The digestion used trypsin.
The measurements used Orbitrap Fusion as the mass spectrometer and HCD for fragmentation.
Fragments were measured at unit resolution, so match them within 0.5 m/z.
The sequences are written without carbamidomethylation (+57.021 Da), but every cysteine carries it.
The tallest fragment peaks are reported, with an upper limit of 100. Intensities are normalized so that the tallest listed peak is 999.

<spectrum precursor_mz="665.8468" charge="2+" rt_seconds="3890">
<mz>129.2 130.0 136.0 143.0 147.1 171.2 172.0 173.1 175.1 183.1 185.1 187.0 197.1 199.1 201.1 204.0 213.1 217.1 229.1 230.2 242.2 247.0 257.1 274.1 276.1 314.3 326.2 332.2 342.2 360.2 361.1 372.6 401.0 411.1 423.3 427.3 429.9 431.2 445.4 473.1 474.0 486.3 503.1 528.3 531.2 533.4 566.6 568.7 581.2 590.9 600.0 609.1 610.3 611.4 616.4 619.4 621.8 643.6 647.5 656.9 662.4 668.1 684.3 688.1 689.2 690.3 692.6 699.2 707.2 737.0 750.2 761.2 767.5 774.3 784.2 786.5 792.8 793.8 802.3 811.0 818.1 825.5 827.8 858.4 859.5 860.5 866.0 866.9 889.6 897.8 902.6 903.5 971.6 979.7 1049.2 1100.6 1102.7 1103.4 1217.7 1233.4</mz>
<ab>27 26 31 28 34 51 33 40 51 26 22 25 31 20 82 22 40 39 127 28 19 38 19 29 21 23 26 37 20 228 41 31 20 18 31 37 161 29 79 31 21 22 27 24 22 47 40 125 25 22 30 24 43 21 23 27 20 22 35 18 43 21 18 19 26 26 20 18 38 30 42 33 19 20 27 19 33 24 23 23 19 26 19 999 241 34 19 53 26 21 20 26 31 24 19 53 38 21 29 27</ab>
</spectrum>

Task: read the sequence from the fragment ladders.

The 2+ precursor ion, m/z 665.8468, has neutral mass 1329.679 Da.

y ions read from the C-terminal end; the starting point is water plus a proton (19.018):
y1 175.1: +156.1 = R
y2 274.1: +99.0 = V
y4 533.4: +259.3 = a gap consistent with C(+57.02) + V, or K/Q + M
y5 662.4: +129.0 = E
y7 858.4: +196.0 = a gap consistent with P + V
y8 971.6: +113.2 = L/I
y9 1102.7: +131.1 = M
y10 1217.7: +115.0 = D
The last y ion falls 113.0 short of MH+, which corresponds to L/I

Stepping through the b ions from the N-terminus, beginning from a proton (1.007):
b2 229.1: +228.1 = a gap consistent with D + L/I, or E + V, or M + P, or N + N
b3 360.2: +131.1 = M

From these steps alone: LDML{196.0}E{259.3}VR. Leu and Ile weigh the same, so both are written L.

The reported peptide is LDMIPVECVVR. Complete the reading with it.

196.0 Da is PV, whose residues add up to 196.121.
259.3 Da is C(cam)V, whose residues add up to 259.099.
Whole peptide: calculated 1329.678 Da, measured 1329.679.

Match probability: 99%
Fragment matches: y1 = 175.1; a2 = 201.1; b2 = 229.1; y2 = 274.1; a3 = 332.2; b3-H2O = 342.2; b3 = 360.2; b3+i = 361.1; y7^2 = 429.9; y4 = 533.4; y5 = 662.4; y7 = 858.4; y7+i = 859.5; y8 = 971.6; y9 = 1102.7; y10 = 1217.7